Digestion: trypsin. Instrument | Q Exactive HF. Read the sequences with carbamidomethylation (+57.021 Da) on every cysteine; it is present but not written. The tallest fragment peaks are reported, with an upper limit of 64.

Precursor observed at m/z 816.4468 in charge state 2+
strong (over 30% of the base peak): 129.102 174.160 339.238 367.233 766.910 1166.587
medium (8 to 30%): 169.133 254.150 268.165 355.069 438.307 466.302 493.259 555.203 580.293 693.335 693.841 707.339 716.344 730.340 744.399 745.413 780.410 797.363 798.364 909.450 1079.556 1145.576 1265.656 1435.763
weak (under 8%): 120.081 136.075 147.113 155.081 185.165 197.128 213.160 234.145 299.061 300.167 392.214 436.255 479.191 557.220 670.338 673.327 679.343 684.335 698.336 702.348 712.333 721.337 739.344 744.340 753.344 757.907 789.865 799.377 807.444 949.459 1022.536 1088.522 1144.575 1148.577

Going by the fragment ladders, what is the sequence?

The precursor appears at m/z 816.4468 with charge 2+; its neutral mass is 1630.879 Da.

y series, read from the C-terminus, beginning at water plus a proton (19.018):
y1 147.113: +128.095 = K
y2 234.145: +87.032 = S
y4 392.214: +158.069 = possibly A + S, or G + T (order not shown)
y5 493.259: +101.045 = T
y6 580.293: +87.034 = S
y8 780.410: +200.117 = possibly L/I + S, or T + V (order not shown)
y9 909.450: +129.040 = E
y10 1022.536: +113.086 = L/I
y11 1079.556: +57.020 = G
y12 1166.587: +87.031 = S
y13 1265.656: +99.069 = V
y15 1435.763: +170.107 = possibly A + V, or G + L/I (order not shown)
Remainder from the last y ion to MH+: 196.12 = possibly P + V (order not shown)

b-ion series, N-terminus onward, starting at 1.007 (a proton):
b2 197.128: +196.121 = possibly P + V (order not shown)
b3 254.150: +57.022 = G
b4 367.233: +113.083 = L/I
b5 466.302: +99.069 = V

Reading, N- to C-terminus: {196.121}GLVSGLE{200.117}ST{158.069}SK (unresolved stretches are given as masses). Read L as L or I.

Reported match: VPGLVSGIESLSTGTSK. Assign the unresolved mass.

196.121 = VP (calculated 196.121)
200.117 = SL (calculated 200.116)
158.069 = GT (calculated 158.069)
Its calculated mass is 1630.878 Da, and the precursor gives 1630.879.

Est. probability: 0.99
Ions assigned:
ion	m/z
y1-H2O+	129.10
y1+	147.11
a2+	169.13
b2+	197.13
y2+	234.15
b3+	254.15
internal-PGL	268.17
a4+	339.24
b4+	367.23
y4+	392.21
a5+	438.31
b5+	466.30
y5+	493.26
y6+	580.29
y16-H2O++	757.91
y16++	766.91
y8+	780.41
precursor-H2O++	807.44
y9+	909.45
y10+	1022.54
y11+	1079.56
y12-H2O+	1148.58
y12+	1166.59
y13+	1265.66
y15+	1435.76